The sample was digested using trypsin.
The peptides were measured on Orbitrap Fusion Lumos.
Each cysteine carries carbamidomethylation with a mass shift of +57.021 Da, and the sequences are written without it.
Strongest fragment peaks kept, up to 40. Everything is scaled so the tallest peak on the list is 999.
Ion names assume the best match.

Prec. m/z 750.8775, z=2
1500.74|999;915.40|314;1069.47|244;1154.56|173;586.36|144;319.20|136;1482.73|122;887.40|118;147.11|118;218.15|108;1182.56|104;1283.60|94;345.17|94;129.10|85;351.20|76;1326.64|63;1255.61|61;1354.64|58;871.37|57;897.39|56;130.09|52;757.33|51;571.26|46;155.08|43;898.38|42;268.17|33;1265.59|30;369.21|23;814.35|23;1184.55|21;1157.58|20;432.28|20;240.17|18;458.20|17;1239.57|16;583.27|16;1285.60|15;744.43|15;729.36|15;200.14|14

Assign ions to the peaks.
147.11: y1 +K
218.15: y2 +A
319.20: y3 +T
432.28: y4 +L
586.36: y6 +PG
744.43: y8 +GT
345.17: b3 +MGR
571.26: b5 +PE
757.33: b7 +GE
814.35: b8 +G
915.40: b9 +T
458.20: b9²⁺
1069.47: b11 +PG
1182.56: b12 +L
1283.60: b13 +T
1354.64: b14 +A
129.10: y1-H2O
130.09: y1-NH3
200.14: y2-H2O
897.39: b9-H2O
583.27: b12-NH3²⁺
1265.59: b13-H2O
887.40: a9
1154.56: a12
1255.61: a13
1326.64: a14
1500.74: p
155.08: internal PG
268.17: internal PGL
369.21: internal TPGL

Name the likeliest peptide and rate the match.
MGRPEGEGTPGLTAK (near certain, 99%)

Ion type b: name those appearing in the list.
b3, b5, b7, b8, b9, b11, b12, b13 and b14.

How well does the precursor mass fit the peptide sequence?
Computed m/z 750.8774, giving +0.1 ppm error.

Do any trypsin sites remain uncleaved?
There are none.

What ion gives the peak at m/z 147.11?
Assignment for m/z 147.11: y1, i.e. the last residue (K), charge 1+.